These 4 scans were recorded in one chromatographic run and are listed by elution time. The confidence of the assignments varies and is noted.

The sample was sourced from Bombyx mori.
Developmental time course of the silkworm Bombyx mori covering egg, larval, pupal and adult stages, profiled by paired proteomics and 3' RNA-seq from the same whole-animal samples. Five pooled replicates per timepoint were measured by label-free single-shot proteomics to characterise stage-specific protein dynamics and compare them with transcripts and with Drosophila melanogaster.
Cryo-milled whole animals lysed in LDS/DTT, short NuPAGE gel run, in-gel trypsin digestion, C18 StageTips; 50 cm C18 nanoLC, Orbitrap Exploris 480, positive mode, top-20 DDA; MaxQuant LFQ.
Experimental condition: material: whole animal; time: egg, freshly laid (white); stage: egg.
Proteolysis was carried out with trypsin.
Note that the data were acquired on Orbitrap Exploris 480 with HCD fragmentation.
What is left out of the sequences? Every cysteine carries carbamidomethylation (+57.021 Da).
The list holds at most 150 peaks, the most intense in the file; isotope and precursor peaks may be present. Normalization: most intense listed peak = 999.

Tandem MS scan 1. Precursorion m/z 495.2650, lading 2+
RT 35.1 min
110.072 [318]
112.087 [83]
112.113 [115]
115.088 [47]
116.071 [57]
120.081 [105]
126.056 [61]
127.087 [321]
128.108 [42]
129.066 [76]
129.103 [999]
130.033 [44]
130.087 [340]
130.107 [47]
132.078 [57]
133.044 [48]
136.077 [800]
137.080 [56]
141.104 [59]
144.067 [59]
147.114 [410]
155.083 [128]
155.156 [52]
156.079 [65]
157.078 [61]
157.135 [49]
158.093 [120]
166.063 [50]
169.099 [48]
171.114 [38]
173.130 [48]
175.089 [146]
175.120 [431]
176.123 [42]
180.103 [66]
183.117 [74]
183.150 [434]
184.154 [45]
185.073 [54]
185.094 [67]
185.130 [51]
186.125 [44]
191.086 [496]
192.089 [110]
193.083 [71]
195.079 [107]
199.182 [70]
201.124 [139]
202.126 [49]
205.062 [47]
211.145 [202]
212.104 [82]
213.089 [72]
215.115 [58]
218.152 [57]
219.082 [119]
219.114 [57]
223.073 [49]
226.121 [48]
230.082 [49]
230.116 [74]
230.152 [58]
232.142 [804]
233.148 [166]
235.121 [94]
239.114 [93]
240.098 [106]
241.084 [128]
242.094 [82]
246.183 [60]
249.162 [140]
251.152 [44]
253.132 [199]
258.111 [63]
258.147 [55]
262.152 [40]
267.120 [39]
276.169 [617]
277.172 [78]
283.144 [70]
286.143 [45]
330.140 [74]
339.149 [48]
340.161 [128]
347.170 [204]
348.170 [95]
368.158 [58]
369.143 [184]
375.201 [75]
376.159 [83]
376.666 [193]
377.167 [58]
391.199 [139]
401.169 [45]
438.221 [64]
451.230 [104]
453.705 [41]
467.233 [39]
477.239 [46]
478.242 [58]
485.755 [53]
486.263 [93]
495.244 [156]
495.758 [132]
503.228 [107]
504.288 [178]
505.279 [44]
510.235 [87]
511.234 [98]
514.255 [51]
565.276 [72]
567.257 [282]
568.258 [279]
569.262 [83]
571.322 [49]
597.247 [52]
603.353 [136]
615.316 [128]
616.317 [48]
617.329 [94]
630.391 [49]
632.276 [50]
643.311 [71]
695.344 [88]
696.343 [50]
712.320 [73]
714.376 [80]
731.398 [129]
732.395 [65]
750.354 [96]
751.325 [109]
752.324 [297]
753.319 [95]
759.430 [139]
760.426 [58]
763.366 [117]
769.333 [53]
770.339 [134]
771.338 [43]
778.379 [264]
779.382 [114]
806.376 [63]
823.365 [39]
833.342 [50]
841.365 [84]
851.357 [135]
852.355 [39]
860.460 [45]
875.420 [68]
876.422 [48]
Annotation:
175.120 y_1+ +R
276.169 y_2+ +T
391.199 y_3+ +D
504.288 y_4+ +L
603.353 y_5+ +V
731.398 y_6+ +Q
860.460 y_7+ +E
258.111 b_2+ +QE
158.093 y_1-NH3+
486.263 y_4-H2O+
714.376 y_6-NH3+
240.098 b_2-H2O+
241.084 b_2-NH3+
368.158 b_3-H2O+
369.143 b_3-NH3+
467.233 b_4-H2O+
695.344 b_6-H2O+
230.116 a_2+
485.755 precursor-H2O++
112.087 imm(R-NH3)
176.123 y_1+ M+1
277.172 y_2+ M+1
696.343 b_6-H2O+ M+1
Potential peptides:
#1 QEQVLDTR picked at isotope +1	0.90
Explained intensity: 17%
Bonds covered: 7 of 7
Organism: Bombyx mori
Measured neutral mass: 988.515 Da (M+1 peak)
Order not shown by the fragments: none

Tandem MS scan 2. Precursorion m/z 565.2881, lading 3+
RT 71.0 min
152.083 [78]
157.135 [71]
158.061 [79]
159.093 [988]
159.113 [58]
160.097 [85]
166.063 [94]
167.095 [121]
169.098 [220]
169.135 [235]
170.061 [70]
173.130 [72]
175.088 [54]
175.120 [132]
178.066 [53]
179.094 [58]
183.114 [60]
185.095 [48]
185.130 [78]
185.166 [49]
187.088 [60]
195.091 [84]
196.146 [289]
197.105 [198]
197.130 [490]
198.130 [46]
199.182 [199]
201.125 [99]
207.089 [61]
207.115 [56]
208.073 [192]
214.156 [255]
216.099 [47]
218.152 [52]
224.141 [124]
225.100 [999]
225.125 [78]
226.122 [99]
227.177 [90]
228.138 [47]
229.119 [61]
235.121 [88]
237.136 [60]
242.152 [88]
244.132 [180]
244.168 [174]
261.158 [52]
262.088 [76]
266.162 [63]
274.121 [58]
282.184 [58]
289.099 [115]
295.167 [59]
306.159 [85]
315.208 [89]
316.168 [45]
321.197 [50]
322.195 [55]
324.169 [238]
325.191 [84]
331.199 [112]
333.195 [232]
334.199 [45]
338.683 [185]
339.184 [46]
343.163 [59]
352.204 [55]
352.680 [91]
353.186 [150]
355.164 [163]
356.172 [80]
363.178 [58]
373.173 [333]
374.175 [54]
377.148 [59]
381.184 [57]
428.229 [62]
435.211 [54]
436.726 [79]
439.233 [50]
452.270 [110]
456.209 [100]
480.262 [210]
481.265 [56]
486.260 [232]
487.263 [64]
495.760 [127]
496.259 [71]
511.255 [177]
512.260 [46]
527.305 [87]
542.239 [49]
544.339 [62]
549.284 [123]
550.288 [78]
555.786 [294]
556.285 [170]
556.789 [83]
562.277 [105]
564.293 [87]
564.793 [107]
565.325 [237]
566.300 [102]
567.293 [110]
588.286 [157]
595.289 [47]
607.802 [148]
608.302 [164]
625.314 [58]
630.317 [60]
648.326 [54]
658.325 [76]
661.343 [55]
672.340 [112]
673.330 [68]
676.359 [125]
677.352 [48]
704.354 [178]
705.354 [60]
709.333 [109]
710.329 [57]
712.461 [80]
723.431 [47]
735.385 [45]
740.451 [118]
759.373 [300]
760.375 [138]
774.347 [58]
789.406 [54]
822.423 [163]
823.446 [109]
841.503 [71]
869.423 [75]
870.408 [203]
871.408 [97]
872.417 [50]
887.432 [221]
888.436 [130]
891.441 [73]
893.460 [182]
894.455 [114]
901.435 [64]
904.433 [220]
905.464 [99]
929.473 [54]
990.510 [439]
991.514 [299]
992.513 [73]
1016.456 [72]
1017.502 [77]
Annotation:
333.195 y_2+ +WK
480.262 y_3+ +F
595.289 y_4+ +D
709.333 y_5+ +N
822.423 y_6+ +L
893.460 y_7+ +A
990.510 y_8+ +P
495.760 y_8++
735.385 y_12++
225.100 b_2+ +SH
324.169 b_3+ +V
567.293 b_5+ +SK[Formyl]
704.354 b_6+ +H
352.680 b_6++
436.726 b_8++ +PA
607.802 b_11++ +LND
316.168 y_2-NH3+
207.089 b_2-H2O+
306.159 b_3-H2O+
549.284 b_5-H2O+
672.340 b_12-H2O++
197.105 a_2+
676.359 a_6+
282.184 int PAL
343.163 int LND
377.148 int NDF
511.255 int PALND
658.325 int PALNDF
159.093 imm(W)
160.097 imm(W) M+1
334.199 y_2+ M+1
481.265 y_3+ M+1
496.259 y_8++ M+1
512.260 int PALND M+1
550.288 b_5-H2O+ M+1
608.302 b_11++ M+1
705.354 b_6+ M+1
991.514 y_8+ M+1
992.513 y_8+ M+2
Potential peptides:
#1 SHVSK[Formyl]HPALNDFWK	0.85
Explained intensity: 36%
Bonds covered: 10 of 13
Organism: Bombyx mori
Measured neutral mass: 1692.842 Da
Order not shown by the fragments: S1-H2, S4-K5, W13-K14

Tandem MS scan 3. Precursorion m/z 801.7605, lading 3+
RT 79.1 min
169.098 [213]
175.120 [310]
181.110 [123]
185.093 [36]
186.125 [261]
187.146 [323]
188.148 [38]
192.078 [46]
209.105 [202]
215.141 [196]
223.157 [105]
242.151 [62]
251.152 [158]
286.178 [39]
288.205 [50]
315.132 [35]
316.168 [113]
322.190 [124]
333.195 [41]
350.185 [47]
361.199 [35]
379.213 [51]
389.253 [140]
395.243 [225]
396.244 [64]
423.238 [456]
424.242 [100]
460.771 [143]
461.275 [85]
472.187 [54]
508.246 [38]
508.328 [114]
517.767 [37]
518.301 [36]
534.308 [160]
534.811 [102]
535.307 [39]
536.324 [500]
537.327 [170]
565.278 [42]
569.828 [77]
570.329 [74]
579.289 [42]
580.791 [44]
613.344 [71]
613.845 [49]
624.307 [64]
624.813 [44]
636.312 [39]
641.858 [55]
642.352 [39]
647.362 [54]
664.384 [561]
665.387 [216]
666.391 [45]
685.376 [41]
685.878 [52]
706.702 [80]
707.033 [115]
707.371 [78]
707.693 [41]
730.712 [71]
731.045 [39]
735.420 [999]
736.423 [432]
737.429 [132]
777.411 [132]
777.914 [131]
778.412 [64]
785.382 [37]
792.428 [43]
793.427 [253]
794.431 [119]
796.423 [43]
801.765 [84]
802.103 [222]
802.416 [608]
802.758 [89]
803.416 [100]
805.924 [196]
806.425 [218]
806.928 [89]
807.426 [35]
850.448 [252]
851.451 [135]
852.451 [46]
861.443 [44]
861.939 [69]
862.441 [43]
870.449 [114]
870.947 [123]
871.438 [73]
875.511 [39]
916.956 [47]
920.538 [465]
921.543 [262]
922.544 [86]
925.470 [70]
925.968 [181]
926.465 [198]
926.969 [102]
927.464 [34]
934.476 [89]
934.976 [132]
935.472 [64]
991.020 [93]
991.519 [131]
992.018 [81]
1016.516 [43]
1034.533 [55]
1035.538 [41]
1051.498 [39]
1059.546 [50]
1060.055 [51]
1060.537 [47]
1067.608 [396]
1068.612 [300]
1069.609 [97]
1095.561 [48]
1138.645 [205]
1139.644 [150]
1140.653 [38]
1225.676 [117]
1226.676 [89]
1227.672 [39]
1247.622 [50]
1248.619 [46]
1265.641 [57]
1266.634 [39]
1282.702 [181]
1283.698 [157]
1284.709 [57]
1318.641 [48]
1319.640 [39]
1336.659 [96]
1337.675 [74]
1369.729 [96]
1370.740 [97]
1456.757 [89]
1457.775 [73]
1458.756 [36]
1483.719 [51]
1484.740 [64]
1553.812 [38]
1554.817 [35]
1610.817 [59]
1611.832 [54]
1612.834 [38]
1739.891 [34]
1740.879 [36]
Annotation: no assignments
Potential peptides: no confident match
Measured neutral mass: 2402.260 Da

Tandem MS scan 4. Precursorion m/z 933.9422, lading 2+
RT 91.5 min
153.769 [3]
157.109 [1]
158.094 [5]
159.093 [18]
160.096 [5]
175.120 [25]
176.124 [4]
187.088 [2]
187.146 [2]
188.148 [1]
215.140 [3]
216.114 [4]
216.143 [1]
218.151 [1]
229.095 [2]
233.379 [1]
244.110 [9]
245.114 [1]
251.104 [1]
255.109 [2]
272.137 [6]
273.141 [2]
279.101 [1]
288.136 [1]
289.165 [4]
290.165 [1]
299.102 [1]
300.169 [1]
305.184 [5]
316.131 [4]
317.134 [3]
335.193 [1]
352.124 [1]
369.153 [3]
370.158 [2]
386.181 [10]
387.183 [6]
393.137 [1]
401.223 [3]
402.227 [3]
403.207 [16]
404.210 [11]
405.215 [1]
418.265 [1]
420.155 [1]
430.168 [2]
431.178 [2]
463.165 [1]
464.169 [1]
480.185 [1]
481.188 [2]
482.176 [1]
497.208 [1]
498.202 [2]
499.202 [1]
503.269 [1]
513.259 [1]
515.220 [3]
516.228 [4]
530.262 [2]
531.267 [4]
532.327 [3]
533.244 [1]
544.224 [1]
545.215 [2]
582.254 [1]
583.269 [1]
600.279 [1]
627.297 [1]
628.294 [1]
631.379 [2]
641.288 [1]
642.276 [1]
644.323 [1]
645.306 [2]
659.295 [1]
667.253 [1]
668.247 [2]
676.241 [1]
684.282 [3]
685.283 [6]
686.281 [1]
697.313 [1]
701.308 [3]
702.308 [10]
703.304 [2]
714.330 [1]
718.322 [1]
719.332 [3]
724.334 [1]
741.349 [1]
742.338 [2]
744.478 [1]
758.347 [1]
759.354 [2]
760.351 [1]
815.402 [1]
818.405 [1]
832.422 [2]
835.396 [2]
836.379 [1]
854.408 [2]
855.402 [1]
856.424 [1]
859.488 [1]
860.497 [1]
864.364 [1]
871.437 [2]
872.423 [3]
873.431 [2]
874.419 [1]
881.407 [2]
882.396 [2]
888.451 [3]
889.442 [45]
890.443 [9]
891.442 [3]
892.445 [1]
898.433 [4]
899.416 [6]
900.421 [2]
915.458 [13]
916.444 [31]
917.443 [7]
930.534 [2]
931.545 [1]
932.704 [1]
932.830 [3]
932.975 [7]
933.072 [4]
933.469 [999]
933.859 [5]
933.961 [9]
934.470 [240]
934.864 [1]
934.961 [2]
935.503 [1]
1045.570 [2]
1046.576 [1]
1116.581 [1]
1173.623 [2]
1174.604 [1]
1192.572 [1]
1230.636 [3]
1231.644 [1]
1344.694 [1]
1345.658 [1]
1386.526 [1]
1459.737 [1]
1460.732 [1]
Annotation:
218.151 y_2+ +AK
305.184 y_3+ +S
418.265 y_4+ +I
631.379 y_6+ +VN
744.478 y_7+ +I
859.488 y_8+ +D
930.534 y_9+ +A
1045.570 y_10+ +D
1116.581 y_11+ +A
1173.623 y_12+ +G
1230.636 y_13+ +G
1344.694 y_14+ +N
1459.737 y_15+ +D
244.110 b_2+ +GW
676.241 b_6-NH3+
216.114 a_2+
159.093 imm(W)
160.096 imm(W) M+1
245.114 b_2+ M+1
860.497 y_8+ M+1
931.545 y_9+ M+1
1046.576 y_10+ M+1
1231.644 y_13+ M+1
1460.732 y_15+ M+1
Potential peptides:
#1 GWYDNGGADADIVNISAK picked at isotope +1	0.85
Explained intensity: 4%
Bonds covered: 14 of 17
Organism: Bombyx mori
Measured neutral mass: 1865.870 Da (M+1 peak)
Order not shown by the fragments: G1-W2, V13-N14, A17-K18